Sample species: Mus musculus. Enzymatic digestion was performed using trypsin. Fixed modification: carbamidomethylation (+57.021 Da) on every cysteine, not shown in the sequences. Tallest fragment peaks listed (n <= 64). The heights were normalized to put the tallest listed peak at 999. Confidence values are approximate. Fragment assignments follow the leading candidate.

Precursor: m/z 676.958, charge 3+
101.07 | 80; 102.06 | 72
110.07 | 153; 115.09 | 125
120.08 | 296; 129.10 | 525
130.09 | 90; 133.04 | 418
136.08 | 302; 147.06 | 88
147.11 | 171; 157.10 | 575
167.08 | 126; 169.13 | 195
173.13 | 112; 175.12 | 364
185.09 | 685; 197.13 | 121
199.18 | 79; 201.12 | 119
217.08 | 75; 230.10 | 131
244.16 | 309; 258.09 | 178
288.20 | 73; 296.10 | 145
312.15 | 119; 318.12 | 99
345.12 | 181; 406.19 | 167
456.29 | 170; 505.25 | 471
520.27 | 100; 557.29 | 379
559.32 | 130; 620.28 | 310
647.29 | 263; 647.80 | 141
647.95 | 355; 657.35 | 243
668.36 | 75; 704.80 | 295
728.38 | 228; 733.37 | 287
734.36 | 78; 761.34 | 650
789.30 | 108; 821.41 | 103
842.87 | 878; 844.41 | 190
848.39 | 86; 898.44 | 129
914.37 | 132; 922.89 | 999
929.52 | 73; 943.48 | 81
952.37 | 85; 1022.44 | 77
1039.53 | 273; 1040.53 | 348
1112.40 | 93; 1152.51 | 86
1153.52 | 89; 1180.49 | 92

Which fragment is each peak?
175.12 y1 +R, 406.19 y3 +AC, 505.25 y4 +V, 1022.44 y8, 647.29 y10 2+ +RD, 704.80 y11 2+ +D, 761.34 y12 2+ +I, 842.87 y13 2+ +Y, 922.89 y14 2+ +C, 647.95 y15 3+ +P, 185.09 b2 +SP, 345.12 b3 +C, 318.12 y2-NH3, 914.37 y14-NH3 2+, 167.08 b2-H2O, 157.10 a2, 230.10 int PC-CO, 258.09 int PC, 102.06 E immonium, 133.04 C(cam) immonium, 136.08 Y immonium

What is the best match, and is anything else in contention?
SPCYIDRDCDLEVACR, probability 99%